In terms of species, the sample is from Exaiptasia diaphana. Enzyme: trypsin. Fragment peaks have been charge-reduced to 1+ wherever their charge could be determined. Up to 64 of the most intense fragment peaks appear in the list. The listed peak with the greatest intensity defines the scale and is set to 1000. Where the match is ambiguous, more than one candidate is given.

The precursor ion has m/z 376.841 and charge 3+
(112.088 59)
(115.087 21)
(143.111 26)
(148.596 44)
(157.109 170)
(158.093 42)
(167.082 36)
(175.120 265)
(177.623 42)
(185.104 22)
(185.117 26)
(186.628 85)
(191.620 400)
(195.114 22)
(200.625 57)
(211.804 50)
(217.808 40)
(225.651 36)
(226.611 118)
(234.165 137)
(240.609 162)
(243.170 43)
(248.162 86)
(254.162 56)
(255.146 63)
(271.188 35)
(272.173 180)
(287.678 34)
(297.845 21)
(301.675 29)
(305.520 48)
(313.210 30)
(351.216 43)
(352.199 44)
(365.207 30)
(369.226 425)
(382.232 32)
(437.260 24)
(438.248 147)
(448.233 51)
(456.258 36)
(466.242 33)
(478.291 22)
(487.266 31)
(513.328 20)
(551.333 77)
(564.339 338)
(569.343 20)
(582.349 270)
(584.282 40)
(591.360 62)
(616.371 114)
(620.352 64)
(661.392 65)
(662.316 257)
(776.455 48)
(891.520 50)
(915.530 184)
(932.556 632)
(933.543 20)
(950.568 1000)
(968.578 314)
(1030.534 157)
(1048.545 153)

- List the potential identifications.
  RRS[Phospho]IS[Phospho]PPR (confidence 0.99)

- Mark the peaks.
  y1 = 175.120, y2 = 272.173, y3 = 369.226, y3++ = 185.117, b2 = 313.210, b2++ = 157.109, b3++ = 240.609, y1-NH3 = 158.093, y2-H2O = 254.162, y2-NH3 = 255.146, y3-H2O = 351.216, y3-NH3 = 352.199, y4-H3PO4 = 438.248, y5-H3PO4 = 551.333, b2-NH3++ = 148.596, b3-H3PO4 = 382.232, b3-H3PO4++ = 191.620, b4-H3PO4++ = 248.162, b5-H3PO4 = 662.316, Imm-R-NH3 = 112.088

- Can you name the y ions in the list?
  y1, y2 and y3.